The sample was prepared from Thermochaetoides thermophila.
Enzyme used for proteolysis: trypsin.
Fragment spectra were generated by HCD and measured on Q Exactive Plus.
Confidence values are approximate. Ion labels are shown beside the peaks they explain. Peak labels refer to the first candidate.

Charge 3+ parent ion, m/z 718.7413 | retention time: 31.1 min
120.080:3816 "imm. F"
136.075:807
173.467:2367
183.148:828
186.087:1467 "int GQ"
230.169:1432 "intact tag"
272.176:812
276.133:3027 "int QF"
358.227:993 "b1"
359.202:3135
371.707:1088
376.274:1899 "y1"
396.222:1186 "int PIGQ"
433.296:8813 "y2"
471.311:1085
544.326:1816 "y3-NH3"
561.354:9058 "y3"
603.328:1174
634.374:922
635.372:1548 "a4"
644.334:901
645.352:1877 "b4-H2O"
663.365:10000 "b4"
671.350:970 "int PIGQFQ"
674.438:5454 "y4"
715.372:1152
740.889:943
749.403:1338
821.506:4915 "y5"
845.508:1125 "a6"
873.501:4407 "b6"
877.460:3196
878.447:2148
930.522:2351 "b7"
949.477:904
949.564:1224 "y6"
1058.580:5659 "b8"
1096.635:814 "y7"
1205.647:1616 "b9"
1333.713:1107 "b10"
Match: [TMT6plex]-QFGTPIGQFQFIQGK[TMT6plex]
Match confidence: 0.99
Mods: a TMT 6/10/11-plex tag on the N-terminus and a TMT 6/10/11-plex tag on K15
Mass error: -0.9 ppm
Cleavages seen: 11 of 14
Protein match: Isovaleryl-CoA dehydrogenase-like protein (CTHT_0013310, G0S1E5)
Location: 322-336
Taxon: Chaetomium thermophilum
Precursor neutral mass: 2153.202 Da
Residues the ladder does not order: F2-T4, P5-I6
Likely also present: [TMT6plex]-AGLYDQISQAYAAVDPSR/3 at m/z 718.70, with y3 359.202, b3 471.311, b4 634.374, y6 644.334, y7 715.372, b5 749.403, b6 877.460, y9 949.477